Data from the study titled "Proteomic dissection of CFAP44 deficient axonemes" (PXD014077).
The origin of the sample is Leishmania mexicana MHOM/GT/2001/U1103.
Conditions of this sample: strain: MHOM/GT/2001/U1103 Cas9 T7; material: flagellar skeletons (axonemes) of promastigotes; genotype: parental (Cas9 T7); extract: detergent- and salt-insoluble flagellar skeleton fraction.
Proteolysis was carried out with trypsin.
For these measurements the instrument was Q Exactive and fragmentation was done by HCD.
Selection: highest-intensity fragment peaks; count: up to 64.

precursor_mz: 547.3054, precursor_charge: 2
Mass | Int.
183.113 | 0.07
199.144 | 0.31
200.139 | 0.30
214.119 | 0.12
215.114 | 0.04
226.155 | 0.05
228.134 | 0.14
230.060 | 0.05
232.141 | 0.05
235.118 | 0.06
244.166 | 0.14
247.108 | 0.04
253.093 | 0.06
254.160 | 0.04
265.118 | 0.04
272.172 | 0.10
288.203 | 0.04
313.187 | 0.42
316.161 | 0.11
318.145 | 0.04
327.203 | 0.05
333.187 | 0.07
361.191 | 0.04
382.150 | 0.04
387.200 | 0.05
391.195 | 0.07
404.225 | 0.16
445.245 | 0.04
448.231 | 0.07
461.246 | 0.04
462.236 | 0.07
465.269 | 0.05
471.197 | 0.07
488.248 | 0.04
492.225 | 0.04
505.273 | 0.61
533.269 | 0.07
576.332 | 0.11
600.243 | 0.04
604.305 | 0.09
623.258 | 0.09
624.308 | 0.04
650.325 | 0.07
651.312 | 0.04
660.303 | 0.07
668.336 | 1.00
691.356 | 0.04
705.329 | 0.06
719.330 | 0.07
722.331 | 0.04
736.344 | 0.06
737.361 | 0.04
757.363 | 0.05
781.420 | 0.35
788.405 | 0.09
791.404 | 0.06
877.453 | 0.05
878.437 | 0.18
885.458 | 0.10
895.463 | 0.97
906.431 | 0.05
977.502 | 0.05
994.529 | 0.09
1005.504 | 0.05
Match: VVNLYTATGR - confident, 99%
Mass error: +3.2 ppm
Explained intensity: 71%
Order not shown by the fragments: G9-R10
Matched peaks: b2 at 199.144 | NL-CO internal at 200.139 | VN internal at 214.119 | y2-NH3 at 215.114 | NL internal at 228.134 | y2 at 232.141 | YT-H2O internal at 247.108 | YT internal at 265.118 | b3 at 313.187 | y3-NH3 at 316.161 | VNL internal at 327.203 | y3 at 333.187 | y4-NH3 at 387.200 | NLY internal at 391.195 | y4 at 404.225 | y8++ at 448.231 | y5-NH3 at 488.248 | y5 at 505.273 | y6-H2O at 650.325 | y6-NH3 at 651.312 | y6 at 668.336 | y7 at 781.420 | y8-H2O at 877.453 | y8-NH3 at 878.437 | y8 at 895.463 | y9-NH3 at 977.502 | y9 at 994.529